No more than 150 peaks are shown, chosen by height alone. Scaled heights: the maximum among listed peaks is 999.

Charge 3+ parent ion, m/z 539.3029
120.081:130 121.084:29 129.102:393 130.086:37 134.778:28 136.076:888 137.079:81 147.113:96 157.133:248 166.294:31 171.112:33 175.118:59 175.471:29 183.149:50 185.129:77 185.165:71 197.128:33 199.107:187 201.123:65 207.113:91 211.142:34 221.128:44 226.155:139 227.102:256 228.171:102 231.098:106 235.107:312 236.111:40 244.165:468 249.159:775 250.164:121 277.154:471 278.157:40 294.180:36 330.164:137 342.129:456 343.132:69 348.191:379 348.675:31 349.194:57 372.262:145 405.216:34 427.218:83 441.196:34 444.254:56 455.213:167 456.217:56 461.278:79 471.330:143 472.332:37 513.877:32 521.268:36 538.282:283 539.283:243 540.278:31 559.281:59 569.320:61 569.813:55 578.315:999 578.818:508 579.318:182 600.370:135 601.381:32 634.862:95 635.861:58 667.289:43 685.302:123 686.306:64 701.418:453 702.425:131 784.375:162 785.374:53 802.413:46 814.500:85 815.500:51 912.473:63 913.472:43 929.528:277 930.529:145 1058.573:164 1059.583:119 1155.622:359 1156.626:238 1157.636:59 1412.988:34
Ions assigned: {"129.102": "y1-18", "130.086": "y1-17", "136.076": "Y immonium", "137.079": "Y immonium M+1", "147.113": "y1", "157.133": "AL-28 internal", "183.149": "LP-28 internal", "185.129": "AL internal", "199.107": "PE-28 internal", "207.113": "YA-28 internal", "211.142": "LP internal", "226.155": "y2-18", "227.102": "PE internal", "228.171": "VK internal", "231.098": "TE internal", "235.107": "YA internal", "236.111": "YA internal M+1", "244.165": "y2", "249.159": "a2", "250.164": "a2 M+1", "277.154": "b2", "278.157": "b2 M+1", "330.164": "DIT internal", "342.129": "PED internal", "343.132": "PED internal M+1", "348.191": "b3", "349.194": "b3 M+1", "372.262": "y3", "455.213": "LPED internal", "456.217": "LPED internal M+1", "461.278": "b4", "471.330": "y4", "472.332": "y4 M+1", "578.315": "y10^2", "578.818": "y10^2 M+1", "579.318": "y10^2 M+2", "600.370": "y5", "634.862": "y11^2", "685.302": "PEDITE internal", "686.306": "PEDITE internal M+1", "701.418": "y6", "702.425": "y6 M+1", "814.500": "y7", "815.500": "y7 M+1", "929.528": "y8", "930.529": "y8 M+1", "1058.573": "y9", "1059.583": "y9 M+1", "1155.622": "y10", "1156.626": "y10 M+1", "1157.636": "y10 M+2"}
Best candidate: IYALPEDITEVKPK (high, 99%)
PTMs: none
Chemical formula: C75H122N16O23
Calculated monoisotopic mass: 1614.8869 Da
Mass error: -0.0 ppm
Intensity explained: 83%
Bond coverage: 12 of 13
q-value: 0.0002
Observed mass: 1614.887 Da

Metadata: Protease used: trypsin. Tandem mass spectra were obtained on Q Exactive HF.